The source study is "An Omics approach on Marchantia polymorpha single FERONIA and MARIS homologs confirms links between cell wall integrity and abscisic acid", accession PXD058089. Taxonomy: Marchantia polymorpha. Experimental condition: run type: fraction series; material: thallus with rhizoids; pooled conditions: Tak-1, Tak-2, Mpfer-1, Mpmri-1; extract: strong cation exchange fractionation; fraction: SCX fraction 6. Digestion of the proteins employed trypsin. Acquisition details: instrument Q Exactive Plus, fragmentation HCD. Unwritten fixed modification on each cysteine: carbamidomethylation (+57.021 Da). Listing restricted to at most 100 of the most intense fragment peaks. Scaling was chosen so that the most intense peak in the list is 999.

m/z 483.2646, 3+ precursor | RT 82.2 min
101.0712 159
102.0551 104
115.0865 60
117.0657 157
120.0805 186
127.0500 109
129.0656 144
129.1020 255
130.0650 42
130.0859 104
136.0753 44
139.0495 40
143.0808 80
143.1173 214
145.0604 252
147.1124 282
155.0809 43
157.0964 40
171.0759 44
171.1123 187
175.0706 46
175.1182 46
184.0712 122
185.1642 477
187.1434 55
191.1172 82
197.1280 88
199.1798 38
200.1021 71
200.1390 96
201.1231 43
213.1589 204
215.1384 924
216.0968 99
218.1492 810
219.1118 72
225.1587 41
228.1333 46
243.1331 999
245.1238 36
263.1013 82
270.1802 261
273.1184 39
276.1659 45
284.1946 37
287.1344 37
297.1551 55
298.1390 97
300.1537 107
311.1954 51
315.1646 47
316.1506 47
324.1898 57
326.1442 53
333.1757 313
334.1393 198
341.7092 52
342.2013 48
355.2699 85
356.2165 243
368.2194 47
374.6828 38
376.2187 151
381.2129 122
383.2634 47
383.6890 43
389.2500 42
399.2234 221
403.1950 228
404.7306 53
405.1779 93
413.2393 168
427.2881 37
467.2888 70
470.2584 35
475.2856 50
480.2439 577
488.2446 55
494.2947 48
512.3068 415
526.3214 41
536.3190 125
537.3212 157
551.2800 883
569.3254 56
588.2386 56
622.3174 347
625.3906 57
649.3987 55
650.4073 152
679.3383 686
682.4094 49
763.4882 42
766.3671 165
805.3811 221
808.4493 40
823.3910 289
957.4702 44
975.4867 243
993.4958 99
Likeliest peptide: LEIVGLGSGAAFDAK
Estimated probability: 0.99
Modified residues: none
Molecular formula: C65H106N16O21
Precursor error: +0.1 ppm
Intensity explained: 82%
Bonds covered: 13 of 14
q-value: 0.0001
Observed mass: 1446.772 Da
Peak annotations: {"GA-28 internal": 101.0712, "Imm-E": 102.0551, "AA-28 internal": 115.0865, "GS-28 internal": 117.0657, "Imm-F": 120.0805, "GS-18 internal": 127.0500, "GA internal": 129.0656, "y1-18": 129.1020, "y1-17": 130.0859, "AA internal": 143.0808, "GL-28 internal": 143.1173, "GS internal": 145.0604, "y1": 147.1124, "VG internal": 157.0964, "GL internal": 171.1123, "IV-28 internal": 185.1642, "AF-28 internal": 191.1172, "GAA internal": 200.1021, "y2-18": 200.1390, "y2-17": 201.1231, "IV internal": 213.1589, "a2": 215.1384, "SGA internal": 216.0968, "y2": 218.1492, "AF internal": 219.1118, "GLG internal": 228.1333, "b2": 243.1331, "FD internal": 263.1013, "IVG internal": 270.1802, "GSGA internal": 273.1184, "SGAA internal": 287.1344, "y3-18": 315.1646, "y3-17": 316.1506, "EIV-18 internal": 324.1898, "y3": 333.1757, "AFD internal": 334.1393, "EIV internal": 342.2013, "b3": 356.2165, "y8-18^2": 374.6828, "IVGL internal": 383.2634, "y8^2": 383.6890, "EIVG internal": 399.2234, "y9-18^2": 403.1950, "AAFD internal": 405.1779, "y4": 480.2439, "y11-18^2": 488.2446, "b5-18": 494.2947, "b5": 512.3068, "y5": 551.2800, "y6": 622.3174, "b6": 625.3906, "y7": 679.3383, "b7": 682.4094, "y8": 766.3671, "y9-18": 805.3811, "b9-18": 808.4493, "y9": 823.3910, "y11-18": 975.4867, "y11": 993.4958}